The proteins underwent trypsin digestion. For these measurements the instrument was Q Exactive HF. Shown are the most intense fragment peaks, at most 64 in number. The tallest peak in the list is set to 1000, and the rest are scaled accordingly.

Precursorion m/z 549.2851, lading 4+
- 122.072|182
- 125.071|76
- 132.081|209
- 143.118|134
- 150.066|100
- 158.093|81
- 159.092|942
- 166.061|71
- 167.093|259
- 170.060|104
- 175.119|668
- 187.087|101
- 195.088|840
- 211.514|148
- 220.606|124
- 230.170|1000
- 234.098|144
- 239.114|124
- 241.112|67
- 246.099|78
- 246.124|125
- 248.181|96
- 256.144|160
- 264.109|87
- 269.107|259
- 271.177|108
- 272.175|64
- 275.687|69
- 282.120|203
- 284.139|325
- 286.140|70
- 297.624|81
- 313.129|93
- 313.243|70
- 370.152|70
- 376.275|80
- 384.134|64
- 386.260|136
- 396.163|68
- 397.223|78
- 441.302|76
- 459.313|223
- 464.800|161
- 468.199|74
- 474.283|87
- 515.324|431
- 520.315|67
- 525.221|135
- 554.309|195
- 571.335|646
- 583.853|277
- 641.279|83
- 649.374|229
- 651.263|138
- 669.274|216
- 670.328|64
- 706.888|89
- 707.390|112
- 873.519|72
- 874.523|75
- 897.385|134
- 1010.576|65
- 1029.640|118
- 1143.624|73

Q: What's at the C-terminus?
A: R, that is, arginine.

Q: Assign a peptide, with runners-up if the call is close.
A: HGSWGSGLDMHTK[TMT6plex]PWIR [0.99]

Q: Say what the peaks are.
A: 158.093: y1-NH3 | 159.092: W immonium | 167.093: a2 | 175.119: y1 | 195.088: b2 | 230.170: intact tag | 239.114: HT internal | 241.112: MH-CO internal | 256.144: PW-CO internal | 264.109: b3-H2O | 269.107: MH internal | 271.177: y2-NH3 | 282.120: b3 | 284.139: PW internal | 286.140: GLD internal | 297.624: b6-H2O²⁺ | 370.152: MHT internal | 384.134: DMH internal | 397.223: PWI internal | 441.302: TK[TMT6plex]-H2O internal | 459.313: TK[TMT6plex] internal | 464.800: y5²⁺ | 468.199: b4 | 474.283: y3 | 515.324: y6²⁺ | 525.221: b5 | 554.309: y4-NH3 | 571.335: y4 | 583.853: y7²⁺ | 641.279: a7 | 649.374: y8²⁺ | 651.263: b7-H2O | 669.274: b7 | 706.888: y9²⁺ | 707.390: y9²⁺+i | 897.385: b9 | 1029.640: y6